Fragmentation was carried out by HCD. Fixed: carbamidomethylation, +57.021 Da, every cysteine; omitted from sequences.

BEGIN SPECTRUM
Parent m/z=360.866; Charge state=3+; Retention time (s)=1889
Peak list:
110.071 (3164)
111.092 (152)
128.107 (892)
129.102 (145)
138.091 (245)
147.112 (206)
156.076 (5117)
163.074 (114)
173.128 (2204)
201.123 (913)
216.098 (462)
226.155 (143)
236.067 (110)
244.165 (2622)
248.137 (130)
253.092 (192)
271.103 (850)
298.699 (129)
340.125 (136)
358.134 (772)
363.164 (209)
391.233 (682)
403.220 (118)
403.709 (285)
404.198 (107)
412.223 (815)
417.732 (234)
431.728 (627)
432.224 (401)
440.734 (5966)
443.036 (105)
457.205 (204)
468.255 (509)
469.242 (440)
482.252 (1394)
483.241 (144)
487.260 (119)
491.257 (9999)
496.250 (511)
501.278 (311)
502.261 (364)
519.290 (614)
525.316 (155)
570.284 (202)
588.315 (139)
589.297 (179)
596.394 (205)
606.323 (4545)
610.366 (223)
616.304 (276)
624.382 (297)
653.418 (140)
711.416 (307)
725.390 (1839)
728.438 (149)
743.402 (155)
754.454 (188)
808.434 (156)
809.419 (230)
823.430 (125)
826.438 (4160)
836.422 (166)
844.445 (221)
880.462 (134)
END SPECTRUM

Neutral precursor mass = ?
Subtract 1.00728 from the m/z and multiply the result by 3: 1079.576 Da.

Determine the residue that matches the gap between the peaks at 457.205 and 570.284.
Gap: 113.079 | Match: leucine or isoleucine (L/I) | Residue mass: 113.084

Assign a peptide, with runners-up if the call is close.
VTGPRLVSN(deam)H (confidence 99%)

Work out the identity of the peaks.
156.076 → y1
271.103 → y2
358.134 → y3
457.205 → y4
570.284 → y5
412.223 → y7++
880.462 → y8
440.734 → y8++
491.257 → y9++
201.123 → b2
624.382 → b6
253.092 → y2-H2O
340.125 → y3-H2O
403.220 → y7-H2O++
403.709 → y7-NH3++
431.728 → y8-H2O++
432.224 → y8-NH3++
482.252 → y9-H2O++
173.128 → a2
110.071 → immonium H

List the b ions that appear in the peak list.
b2 and b6.